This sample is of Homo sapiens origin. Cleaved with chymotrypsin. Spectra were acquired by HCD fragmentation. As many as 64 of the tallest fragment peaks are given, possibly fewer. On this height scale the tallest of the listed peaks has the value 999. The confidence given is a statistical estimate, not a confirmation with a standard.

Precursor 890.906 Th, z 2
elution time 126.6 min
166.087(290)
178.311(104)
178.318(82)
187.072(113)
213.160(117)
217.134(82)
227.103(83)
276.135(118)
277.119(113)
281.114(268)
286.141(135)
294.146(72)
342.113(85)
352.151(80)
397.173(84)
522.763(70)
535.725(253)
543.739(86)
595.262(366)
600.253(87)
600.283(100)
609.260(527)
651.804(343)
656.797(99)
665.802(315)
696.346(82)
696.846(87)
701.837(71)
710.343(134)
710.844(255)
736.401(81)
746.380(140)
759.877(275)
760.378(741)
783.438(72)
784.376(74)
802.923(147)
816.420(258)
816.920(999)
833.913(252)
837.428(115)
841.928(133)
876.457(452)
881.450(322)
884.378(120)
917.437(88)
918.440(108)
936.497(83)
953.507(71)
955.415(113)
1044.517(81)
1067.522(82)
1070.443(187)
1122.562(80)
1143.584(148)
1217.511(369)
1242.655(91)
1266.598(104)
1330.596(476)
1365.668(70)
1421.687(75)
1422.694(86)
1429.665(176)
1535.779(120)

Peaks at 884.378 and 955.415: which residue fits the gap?
Gap 71.037: alanine (A), residue mass 71.037.

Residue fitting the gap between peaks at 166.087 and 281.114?
For a gap of 115.027, the match is aspartate (D), with residue mass 115.027.

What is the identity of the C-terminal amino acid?
Phenylalanine, symbol F.

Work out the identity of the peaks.
166.087 y1, 281.114 y2, 286.141 VAD internal, 352.151 y3, 535.725 b11^2, 600.253 b12-H2O^2, 609.260 b12^2, 656.797 b13-H2O^2, 665.802 b13^2, 884.378 b9, 955.415 b10, 1070.443 b11, 1217.511 b12, 1266.598 b13-CH4SO, 1330.596 b13, 1365.668 b14-CH4SO, 1429.665 b14

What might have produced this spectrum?
1. MGSM[Oxidation]APGHVADFLVADF (fairly high)
2. M[Oxidation]GSMAPGHVADFLVADF (very low)
These differ only in where the modification sits.

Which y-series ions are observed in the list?
y1, y2 and y3.

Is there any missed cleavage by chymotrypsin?
Yes; the enzyme missed 2, after F12 and L13.